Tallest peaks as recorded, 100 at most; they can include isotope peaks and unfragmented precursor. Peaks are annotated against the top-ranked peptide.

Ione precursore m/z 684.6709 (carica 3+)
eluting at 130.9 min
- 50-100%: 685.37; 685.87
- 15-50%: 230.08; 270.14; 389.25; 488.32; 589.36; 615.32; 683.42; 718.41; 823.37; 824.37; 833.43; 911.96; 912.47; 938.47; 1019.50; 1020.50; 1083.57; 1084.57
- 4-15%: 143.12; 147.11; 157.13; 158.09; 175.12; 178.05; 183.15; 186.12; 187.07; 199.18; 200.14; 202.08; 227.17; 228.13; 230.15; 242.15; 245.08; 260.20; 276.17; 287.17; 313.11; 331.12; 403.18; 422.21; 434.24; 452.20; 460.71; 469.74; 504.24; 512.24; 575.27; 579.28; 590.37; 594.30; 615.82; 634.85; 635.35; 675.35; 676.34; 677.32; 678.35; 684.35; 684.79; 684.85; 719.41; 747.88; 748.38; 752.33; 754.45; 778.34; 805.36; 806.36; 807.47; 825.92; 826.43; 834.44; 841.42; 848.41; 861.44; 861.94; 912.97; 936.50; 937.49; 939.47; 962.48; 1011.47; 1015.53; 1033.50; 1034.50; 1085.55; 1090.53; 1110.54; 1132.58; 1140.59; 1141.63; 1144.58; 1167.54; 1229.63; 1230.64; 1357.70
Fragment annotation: 175.12 y1 +R | 276.17 y2 +T | 389.25 y3 +L | 488.32 y4 +V | 589.36 y5 +T | 718.41 y6 +E | 833.43 y7 +D | 962.48 y8 +E | 1019.50 y9 +G | 1132.58 y10 +L | 1229.63 y11 +P | 615.32 y11++ | 1357.70 y13 +GA | 747.88 y14++ +H | 825.92 y16++ +GV | 861.44 y17++ +A | 911.96 y18++ +T | 230.08 b2 +(cam)-GD | 331.12 b3 +T | 752.33 b8 | 823.37 b9 +A | 460.71 b10++ +P | 1033.50 b11 +L | 1090.53 b12 +G | 158.09 y1-NH3 | 186.12 y3-H2O++ | 313.11 b3-H2O | 805.36 b9-H2O | 403.18 b9-H2O++ | 202.08 a2 | 187.07 int. GE | 228.13 int. AGV | 245.08 int. ED | 512.24 int. PLGED | 590.37 y5 isotope | 615.82 y11++ isotope | 719.41 y6 isotope | 748.38 y14++ isotope | 806.36 b9-H2O isotope | 824.37 b9 isotope | 826.43 y16++ isotope | 834.44 y7 isotope | 861.94 y17++ isotope | 912.47 y18++ isotope | 912.97 y18++ 2nd isotope | 1020.50 y9 isotope | 1034.50 b11 isotope | 1230.64 y11 isotope
Leading candidate: (cam)-GDTAGVHGAPLGEDETVLTR
Confidence: 60%
Competing matches: GD(cam)TAGVHGAPLGEDETVLTR - 15%; other - 25%
Same sequence; the site is what is uncertain.
Precursor neutral mass: 2050.991 Da

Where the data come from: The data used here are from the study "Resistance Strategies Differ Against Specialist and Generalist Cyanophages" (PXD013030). Recorded for this sample: organism: Synechococcus; treatment: cyanophage infection. Cleavage enzyme: trypsin. Instrument used: Q Exactive. Fragmentation used: HCD.